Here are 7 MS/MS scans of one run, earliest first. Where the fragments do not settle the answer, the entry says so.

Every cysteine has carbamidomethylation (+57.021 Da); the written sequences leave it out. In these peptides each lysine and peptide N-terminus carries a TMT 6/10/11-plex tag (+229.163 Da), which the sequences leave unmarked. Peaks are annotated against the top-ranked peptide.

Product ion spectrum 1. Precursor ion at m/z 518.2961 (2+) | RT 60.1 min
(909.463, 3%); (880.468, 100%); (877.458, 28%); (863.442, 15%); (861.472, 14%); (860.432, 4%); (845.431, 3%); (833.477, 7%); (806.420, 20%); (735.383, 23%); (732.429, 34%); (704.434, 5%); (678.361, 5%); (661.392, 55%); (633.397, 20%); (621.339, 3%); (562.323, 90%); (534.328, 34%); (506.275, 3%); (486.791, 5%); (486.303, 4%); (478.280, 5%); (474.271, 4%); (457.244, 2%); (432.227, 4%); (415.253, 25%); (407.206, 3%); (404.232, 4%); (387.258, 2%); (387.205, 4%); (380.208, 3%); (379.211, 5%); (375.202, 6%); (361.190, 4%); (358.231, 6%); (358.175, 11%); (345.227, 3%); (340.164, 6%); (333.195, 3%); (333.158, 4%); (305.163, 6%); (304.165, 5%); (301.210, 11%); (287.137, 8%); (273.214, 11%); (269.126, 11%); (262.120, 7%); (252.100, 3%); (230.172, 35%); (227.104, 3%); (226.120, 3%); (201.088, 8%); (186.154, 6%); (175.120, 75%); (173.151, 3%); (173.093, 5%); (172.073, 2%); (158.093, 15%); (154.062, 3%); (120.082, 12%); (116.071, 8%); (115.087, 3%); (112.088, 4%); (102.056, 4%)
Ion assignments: 175.120 -> y1 +R, 304.165 -> y2 +E, 375.202 -> y3 +A, 474.271 -> y4 +V, 621.339 -> y5 +F, 678.361 -> y6 +G, 735.383 -> y7 +G, 301.210 -> b1 +A, 358.231 -> b2 +G, 415.253 -> b3 +G, 562.323 -> b4 +F, 661.392 -> b5 +V, 732.429 -> b6 +A, 861.472 -> b7 +E, 158.093 -> y1-NH3, 287.137 -> y2-NH3, 358.175 -> y3-NH3, 457.244 -> y4-NH3, 273.214 -> a1, 387.258 -> a3, 534.328 -> a4, 633.397 -> a5, 704.434 -> a6, 833.477 -> a7, 173.093 -> int. AE-CO, 201.088 -> int. AE, 262.120 -> int. GGF, 361.190 -> int. GGFV, 102.056 -> imm E, 112.088 -> imm R-NH3, 120.082 -> imm F, 230.172 -> whole tag
Candidates:
- AGGFVAER - strong
Formula: C43[13C]4H75N12[15N]O13
Matched intensity: 66%

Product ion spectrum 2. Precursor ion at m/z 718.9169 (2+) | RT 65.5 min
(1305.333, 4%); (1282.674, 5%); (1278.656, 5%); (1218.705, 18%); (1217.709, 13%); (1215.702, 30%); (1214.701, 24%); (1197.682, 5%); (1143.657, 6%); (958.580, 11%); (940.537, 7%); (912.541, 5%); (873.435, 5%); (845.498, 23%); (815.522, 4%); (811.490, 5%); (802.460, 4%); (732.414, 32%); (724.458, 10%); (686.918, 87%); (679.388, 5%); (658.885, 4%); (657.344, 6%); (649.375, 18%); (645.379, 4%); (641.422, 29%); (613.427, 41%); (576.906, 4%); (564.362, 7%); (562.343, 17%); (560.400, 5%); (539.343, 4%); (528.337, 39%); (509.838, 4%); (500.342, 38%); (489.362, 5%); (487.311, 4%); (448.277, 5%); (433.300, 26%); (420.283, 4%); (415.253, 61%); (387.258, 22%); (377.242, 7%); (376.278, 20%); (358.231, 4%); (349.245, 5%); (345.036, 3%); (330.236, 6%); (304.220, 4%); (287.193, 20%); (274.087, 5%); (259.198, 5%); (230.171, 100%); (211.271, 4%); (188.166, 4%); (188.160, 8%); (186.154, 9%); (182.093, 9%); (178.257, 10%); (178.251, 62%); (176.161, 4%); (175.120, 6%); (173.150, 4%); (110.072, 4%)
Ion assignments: 376.278 -> y1 +K, 433.300 -> y2 +G, 562.343 -> y3 +E, 649.375 -> y4 +S, 287.193 -> b1 +G, 415.253 -> b2 +Q, 528.337 -> b3 +I, 641.422 -> b4 +I, 732.414 -> y5-CH4SO, 845.498 -> y6-CH4SO, 958.580 -> y7-CH4SO, 724.458 -> b5-CH4SO, 811.490 -> b6-CH4SO, 940.537 -> b7-CH4SO, 259.198 -> a1, 387.258 -> a2, 500.342 -> a3, 613.427 -> a4, 686.918 -> prec-CH4SO++, 230.171 -> whole tag
Candidates:
- GQIIM[Oxidation]SEGK - very strong
Formula: C56[13C]8H111N13[15N]2O19S
Matched intensity: 64%

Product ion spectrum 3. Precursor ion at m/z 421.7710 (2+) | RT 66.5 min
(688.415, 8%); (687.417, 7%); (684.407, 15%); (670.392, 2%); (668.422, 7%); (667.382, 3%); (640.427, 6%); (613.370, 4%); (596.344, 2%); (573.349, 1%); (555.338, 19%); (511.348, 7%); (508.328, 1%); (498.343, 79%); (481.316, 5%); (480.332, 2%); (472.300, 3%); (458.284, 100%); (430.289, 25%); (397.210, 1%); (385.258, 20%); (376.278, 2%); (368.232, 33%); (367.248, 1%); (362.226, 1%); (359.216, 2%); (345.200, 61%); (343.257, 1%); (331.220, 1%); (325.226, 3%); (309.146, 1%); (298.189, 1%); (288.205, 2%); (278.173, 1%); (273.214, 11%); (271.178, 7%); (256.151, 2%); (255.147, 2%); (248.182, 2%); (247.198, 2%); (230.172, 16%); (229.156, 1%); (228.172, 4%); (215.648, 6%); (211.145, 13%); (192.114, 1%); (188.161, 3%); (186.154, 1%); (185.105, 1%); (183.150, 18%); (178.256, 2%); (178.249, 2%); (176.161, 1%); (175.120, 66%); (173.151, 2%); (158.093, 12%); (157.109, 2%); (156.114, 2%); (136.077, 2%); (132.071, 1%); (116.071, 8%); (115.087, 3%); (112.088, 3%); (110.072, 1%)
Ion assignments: no ion series assigned
Candidates: no peptide assigned

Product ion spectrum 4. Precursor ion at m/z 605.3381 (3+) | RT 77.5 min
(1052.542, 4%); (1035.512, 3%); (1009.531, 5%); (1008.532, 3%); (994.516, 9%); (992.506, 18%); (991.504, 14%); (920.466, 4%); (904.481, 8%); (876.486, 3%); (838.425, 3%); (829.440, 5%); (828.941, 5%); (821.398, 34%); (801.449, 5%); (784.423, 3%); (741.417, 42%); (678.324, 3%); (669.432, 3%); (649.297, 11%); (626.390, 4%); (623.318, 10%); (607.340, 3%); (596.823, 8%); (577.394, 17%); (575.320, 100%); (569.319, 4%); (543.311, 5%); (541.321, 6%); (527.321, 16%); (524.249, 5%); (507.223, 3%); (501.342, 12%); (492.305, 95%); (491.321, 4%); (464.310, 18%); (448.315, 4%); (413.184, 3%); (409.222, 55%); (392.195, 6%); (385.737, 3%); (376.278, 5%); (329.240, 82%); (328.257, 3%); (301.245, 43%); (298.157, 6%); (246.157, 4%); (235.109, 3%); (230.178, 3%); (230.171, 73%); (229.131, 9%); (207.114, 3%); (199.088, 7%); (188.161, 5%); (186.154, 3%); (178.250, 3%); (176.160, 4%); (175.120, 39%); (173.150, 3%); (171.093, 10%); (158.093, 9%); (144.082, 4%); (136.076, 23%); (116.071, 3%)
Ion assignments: no ion series assigned
Candidates: not identified

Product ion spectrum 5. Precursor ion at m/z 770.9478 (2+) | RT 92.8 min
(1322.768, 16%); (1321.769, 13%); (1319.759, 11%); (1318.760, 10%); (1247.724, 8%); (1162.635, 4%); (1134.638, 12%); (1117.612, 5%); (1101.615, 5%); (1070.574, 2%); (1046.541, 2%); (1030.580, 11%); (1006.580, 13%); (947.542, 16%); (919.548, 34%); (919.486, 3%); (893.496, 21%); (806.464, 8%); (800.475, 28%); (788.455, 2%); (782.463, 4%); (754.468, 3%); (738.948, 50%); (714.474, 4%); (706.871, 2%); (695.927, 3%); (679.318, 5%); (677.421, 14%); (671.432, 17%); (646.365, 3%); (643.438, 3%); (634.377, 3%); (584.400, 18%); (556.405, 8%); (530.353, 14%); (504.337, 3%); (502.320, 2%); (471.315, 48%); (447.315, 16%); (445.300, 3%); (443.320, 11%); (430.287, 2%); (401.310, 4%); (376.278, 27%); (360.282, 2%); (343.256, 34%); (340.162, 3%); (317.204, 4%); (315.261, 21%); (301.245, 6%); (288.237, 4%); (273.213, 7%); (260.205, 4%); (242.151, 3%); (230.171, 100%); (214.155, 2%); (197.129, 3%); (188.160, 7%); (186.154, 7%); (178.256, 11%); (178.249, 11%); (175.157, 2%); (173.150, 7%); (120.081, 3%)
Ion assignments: 376.278 -> y1 +K, 447.315 -> y2 +A, 1070.574 -> y7, 343.256 -> b1 +L, 471.315 -> b2 +Q, 584.400 -> b3 +L, 671.432 -> b4 +S, 800.475 -> b5 +E, 947.542 -> b6 +F, 430.287 -> y2-NH3, 530.353 -> y3-CH4SO, 677.421 -> y4-CH4SO, 806.464 -> y5-CH4SO, 893.496 -> y6-CH4SO, 1006.580 -> y7-CH4SO, 1134.638 -> y8-CH4SO, 782.463 -> b5-H2O, 1030.580 -> b7-CH4SO, 1101.615 -> b8-CH4SO, 315.261 -> a1, 443.320 -> a2, 556.405 -> a3, 643.438 -> a4, 919.548 -> a6, 738.948 -> prec-CH4SO++, 120.081 -> imm F, 230.171 -> whole tag
Candidates:
- LQLSEFM[Oxidation]AK - very strong
Formula: C64[13C]8H119N13[15N]2O19S
Matched intensity: 74%

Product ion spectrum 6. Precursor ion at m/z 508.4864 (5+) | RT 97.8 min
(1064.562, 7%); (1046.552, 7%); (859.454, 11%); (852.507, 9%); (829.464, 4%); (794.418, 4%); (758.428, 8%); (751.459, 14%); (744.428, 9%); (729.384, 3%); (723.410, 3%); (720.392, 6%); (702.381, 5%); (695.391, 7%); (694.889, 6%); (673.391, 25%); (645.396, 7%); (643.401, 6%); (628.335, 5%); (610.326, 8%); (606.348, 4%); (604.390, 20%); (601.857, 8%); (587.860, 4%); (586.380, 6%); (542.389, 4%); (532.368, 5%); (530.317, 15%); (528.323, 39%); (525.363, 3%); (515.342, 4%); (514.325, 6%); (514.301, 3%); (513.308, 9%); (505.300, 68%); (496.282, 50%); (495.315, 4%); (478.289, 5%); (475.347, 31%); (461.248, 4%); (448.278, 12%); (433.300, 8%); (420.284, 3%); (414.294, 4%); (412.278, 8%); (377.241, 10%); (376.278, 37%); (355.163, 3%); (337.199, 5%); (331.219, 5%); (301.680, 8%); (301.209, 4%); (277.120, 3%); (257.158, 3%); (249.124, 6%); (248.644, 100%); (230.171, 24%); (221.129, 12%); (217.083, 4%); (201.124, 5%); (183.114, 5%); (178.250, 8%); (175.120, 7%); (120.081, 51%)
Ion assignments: no ion series assigned
Candidates: unknown

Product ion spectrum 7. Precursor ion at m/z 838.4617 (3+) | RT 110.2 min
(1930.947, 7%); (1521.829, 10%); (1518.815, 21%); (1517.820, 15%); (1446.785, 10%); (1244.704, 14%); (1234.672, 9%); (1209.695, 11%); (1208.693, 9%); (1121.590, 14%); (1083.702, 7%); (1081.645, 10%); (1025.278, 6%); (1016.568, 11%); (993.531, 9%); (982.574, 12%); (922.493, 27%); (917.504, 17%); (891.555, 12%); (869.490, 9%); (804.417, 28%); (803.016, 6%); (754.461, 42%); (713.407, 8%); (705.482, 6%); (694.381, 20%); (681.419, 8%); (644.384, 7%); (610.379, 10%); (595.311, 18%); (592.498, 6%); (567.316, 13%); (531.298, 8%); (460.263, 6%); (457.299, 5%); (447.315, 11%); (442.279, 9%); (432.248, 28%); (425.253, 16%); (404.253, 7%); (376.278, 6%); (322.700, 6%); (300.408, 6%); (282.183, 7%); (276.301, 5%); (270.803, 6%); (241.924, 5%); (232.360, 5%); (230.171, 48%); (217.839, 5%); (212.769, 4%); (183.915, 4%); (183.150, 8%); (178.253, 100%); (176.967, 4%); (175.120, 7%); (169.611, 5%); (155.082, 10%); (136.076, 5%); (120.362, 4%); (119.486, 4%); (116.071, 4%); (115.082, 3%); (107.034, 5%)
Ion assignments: 376.278 -> y1 +K, 447.315 -> y2 +A, 610.379 -> y3 +Y, 681.419 -> y4 +A, 891.555 -> y6 +PL, 1208.693 -> y9 +PGY, 460.263 -> b2 +ET, 531.298 -> b3 +A, 644.384 -> b4 +L, 804.417 -> b5 +C, 917.504 -> b6 +I, 1016.568 -> b7 +V, 136.076 -> imm Y, 230.171 -> whole tag, 1209.695 -> y9 iso1
Candidates:
- ETALCIVM[Oxidation]AAPGYPLAYAK - very strong
Formula: C109[13C]8H187N23[15N]2O31S2
Matched intensity: 26%

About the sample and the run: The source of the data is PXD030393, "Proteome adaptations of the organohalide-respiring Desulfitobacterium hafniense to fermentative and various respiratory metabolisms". Sample: Desulfitobacterium hafniense DCB-2. Conditions of this sample: strain: DCB-2; material: cells; extract: OFF-Gel peptide fraction; fraction: 07. The protein sample was treated with trypsin for digestion. Acquisition: HCD on Orbitrap Fusion Lumos.